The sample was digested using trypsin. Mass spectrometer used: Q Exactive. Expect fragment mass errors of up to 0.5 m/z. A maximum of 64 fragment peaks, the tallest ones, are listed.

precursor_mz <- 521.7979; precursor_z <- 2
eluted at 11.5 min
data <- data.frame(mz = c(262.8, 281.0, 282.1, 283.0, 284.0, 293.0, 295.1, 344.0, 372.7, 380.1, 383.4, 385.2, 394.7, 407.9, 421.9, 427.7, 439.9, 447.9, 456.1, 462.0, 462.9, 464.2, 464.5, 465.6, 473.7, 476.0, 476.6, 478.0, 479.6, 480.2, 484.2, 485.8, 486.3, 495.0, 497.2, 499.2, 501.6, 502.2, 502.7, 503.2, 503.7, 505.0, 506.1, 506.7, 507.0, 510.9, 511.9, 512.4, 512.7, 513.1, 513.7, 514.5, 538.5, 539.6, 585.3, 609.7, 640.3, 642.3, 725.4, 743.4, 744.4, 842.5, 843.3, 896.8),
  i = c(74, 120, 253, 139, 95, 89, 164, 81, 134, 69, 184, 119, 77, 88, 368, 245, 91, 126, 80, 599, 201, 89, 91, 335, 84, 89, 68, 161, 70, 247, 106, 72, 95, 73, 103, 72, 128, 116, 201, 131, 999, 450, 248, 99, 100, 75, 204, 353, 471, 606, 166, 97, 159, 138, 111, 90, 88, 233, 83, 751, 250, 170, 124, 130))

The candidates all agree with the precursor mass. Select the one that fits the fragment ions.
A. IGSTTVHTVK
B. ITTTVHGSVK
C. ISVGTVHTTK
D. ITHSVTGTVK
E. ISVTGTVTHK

E, namely ISVTGTVTHK. The counts of b and y ions that match are 3 for A, 2 for B, 10 for C, 4 for D and 12 for E.

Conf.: 99%
Ion assignments: b3-18 (282.1), b4-18 (383.4), y3 (385.2), y8^2 (421.9), y9^2 (465.6), y4 (484.2), p-18^2 (513.1), y5 (585.3), b7-18 (640.3), y6 (642.3), y7 (743.4), y7+i (744.4), y8 (842.5)